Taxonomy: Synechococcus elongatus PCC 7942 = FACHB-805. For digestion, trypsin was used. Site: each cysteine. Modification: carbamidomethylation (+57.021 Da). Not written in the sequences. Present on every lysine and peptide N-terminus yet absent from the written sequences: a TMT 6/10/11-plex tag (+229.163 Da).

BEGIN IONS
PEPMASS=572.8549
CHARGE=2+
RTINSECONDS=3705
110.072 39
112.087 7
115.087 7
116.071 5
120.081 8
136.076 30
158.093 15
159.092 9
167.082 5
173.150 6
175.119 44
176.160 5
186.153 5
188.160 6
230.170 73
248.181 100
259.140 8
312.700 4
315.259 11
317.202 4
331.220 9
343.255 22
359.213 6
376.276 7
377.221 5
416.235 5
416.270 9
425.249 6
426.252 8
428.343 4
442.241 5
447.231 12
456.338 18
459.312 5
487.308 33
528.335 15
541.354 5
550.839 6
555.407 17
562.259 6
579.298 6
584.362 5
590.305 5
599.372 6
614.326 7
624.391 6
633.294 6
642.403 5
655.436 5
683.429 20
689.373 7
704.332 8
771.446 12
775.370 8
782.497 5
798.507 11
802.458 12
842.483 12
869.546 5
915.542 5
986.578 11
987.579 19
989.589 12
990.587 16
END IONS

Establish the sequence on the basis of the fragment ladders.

With a charge of 2+, the precursor at m/z 572.8549 amounts to 1143.695 Da as a neutral molecule.

With water plus a proton (19.018) as the starting point, the y ladder from the C-terminus reads:
y1 175.119: +156.101 = R
y? 590.305: +415.186 = an unassigned stretch
y? 689.373: +99.068 = V
y? 802.458: +113.085 = L/I
MH+ minus the last y ion: 342.24 = L/I with the terminal +229.16

b fragments, read from the N-terminus, starting with one proton (1.007):
b1 343.255: +342.248 = L/I with the terminal +229.16
b2 456.338: +113.083 = L/I
b3 555.407: +99.069 = V
b5 798.507: +243.100 = a gap consistent with D + Q, or E + N, or G + W
b6 869.546: +71.039 = A
From the last b ion up to MH+ less water: 257.15 = a gap consistent with R + T

The complement of y 175.119 lies 101.04 from b 869.546: T

Sequence with mass gaps: LLV<gap 243.100>ATR. I and L are not distinguished.

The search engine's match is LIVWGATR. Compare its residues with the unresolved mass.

243.100: WG, 243.101 by calculation
Calculated mass 1143.697 Da; observed 1143.695 Da.

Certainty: high, 99%
Fragment ions: intact tag (230.170) | y1 (175.119) | b1 (343.255) | b2 (456.338) | b3 (555.407) | y1-NH3 (158.093) | y7 (802.458) | a1 (315.259) | b5 (798.507) | Imm-W (159.092) | y2-NH3 (259.140) | Imm-R-NH3 (112.087) | y6 (689.373) | y5 (590.305) | b6 (869.546) | a2 (428.343)